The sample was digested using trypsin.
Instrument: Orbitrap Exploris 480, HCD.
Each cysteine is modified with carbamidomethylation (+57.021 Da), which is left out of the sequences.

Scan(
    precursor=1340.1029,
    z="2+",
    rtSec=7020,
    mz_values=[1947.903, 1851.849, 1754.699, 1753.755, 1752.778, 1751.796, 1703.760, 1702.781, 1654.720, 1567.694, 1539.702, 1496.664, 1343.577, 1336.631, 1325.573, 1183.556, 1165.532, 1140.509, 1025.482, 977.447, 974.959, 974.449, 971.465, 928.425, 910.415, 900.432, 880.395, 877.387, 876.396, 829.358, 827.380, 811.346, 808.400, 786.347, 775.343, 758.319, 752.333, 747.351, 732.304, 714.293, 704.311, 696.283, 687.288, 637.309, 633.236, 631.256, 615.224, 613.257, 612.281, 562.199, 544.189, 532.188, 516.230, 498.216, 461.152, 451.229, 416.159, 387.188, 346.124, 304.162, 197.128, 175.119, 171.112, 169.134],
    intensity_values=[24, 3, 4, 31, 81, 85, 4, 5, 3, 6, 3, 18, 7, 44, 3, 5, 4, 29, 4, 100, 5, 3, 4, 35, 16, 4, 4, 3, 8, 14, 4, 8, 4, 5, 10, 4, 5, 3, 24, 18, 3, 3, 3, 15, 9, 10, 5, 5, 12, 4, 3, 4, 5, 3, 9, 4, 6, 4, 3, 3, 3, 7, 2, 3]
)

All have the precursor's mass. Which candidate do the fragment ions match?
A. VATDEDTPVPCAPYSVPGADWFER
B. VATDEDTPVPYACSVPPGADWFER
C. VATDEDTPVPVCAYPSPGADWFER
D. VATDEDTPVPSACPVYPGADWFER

(D)
The b and y ion matches total 21 for A, 21 for B, 21 for C and 27 for D.

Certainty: secure, 99%
Peaks accounted for:
y1+ 175.119
y2+ 304.162
y3+ 451.229
y4+ 637.309
y5+ 752.333
y7+ 880.395
y8+ 977.447
y9+ 1140.509
y11+ 1336.631
y12+ 1496.664
y13+ 1567.694
y14+ 1654.720
y15+ 1751.796
y15++ 876.396
y17+ 1947.903
y17++ 974.449
b2+ 171.112
b4+ 387.188
b5+ 516.230
b6+ 631.256
b7+ 732.304
b8+ 829.358
b9+ 928.425
b10+ 1025.482
b12+ 1183.556
b13+ 1343.577
b15+ 1539.702
y13-H2O++ 775.343
b5-H2O+ 498.216
b7-H2O+ 714.293
b8-H2O+ 811.346
b9-H2O+ 910.415
b12-H2O+ 1165.532
b13-H2O+ 1325.573
a7+ 704.311
a9+ 900.432
internal PV-CO 169.134
internal PV 197.128
internal TDE 346.124
internal PSAC 416.159
internal TDED 461.152
internal PVPSAC 612.281
y17++ M+1 974.959